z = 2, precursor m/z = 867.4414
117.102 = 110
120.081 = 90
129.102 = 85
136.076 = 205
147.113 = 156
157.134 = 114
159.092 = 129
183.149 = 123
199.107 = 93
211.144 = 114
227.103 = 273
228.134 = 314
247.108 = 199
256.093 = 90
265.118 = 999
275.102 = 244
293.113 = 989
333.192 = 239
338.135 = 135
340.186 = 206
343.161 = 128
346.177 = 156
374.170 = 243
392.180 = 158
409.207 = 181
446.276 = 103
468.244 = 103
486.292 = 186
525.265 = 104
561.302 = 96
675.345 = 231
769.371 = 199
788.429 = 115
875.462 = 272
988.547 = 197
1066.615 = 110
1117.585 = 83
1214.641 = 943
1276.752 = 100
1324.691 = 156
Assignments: 147.113 [y1 +K], 333.192 [y2 +W], 446.276 [y3 +L], 561.302 [y4 +D], 675.345 [y5 +N], 788.429 [y6 +I], 875.462 [y7 +S], 988.547 [y8 +L], 1117.585 [y9 +E], 1214.641 [y10 +P], 293.113 [b2 +EY], 392.180 [b3 +V], 129.102 [y1-H2O], 1324.691 [y11-H2O], 275.102 [b2-H2O], 374.170 [b3-H2O], 265.118 [a2], 199.107 [internal PE-CO], 227.103 [internal PE], 228.134 [internal VQ], 340.186 [internal PEL], 343.161 [internal IND], 468.244 [internal QPEL], 136.076 [immonium Y], 159.092 [immonium W]
Leading candidate: EYVQPELSINDLWK (prob. 99%)
Theoretical neutral mass: 1732.8672 Da | Precursor mass error: +0.6 ppm | Explained intensity: 77%

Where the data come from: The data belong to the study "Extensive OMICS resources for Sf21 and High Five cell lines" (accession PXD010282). Species listed for the study: Spodoptera frugiperda and Trichoplusia ni. Digest: trypsin. Charge deconvolution was applied to those fragments whose charge was readable.